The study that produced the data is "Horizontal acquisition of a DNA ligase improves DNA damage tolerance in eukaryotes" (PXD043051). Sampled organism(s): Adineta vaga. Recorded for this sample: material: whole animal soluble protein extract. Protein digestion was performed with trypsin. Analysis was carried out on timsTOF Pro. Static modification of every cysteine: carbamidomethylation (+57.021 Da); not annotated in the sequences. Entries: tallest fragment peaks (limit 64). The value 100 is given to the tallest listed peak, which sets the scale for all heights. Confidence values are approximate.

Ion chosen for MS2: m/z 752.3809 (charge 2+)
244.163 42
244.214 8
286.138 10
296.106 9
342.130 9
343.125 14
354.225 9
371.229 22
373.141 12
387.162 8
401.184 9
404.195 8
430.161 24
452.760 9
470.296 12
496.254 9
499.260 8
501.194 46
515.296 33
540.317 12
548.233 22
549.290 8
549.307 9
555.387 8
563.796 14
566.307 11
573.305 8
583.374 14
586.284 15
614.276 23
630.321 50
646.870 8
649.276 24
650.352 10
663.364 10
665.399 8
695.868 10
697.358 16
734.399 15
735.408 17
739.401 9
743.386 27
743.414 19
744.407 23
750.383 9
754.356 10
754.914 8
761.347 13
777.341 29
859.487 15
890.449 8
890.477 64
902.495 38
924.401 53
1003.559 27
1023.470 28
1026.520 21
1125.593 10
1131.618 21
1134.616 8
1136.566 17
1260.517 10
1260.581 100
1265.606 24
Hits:
#1 DEQGAIFIDRDPK - very strong
PTMs: none
Calculated monoisotopic mass: 1502.7365 Da
Precursor mass error: +7.1 ppm
Share of listed intensity explained: 42%
Bonds covered: 8 of 12
Precursor neutral mass: 1502.747 Da
Order not shown by the fragments: D1-Q3, R10-D11, P12-K13
Peak annotations:
1260.581	b(11)
890.477	y(7)
630.321	y(5)
501.194	b(5)
244.163	y(2)
515.296	y(4)
1003.559	y(8)
430.161	b(4)
614.276	b(6)
1131.618	y(10)
743.414	y(6)
586.284	a(6)
761.347	b(7)
373.141	b(3)
566.307	y(10)++
387.162	DRD internal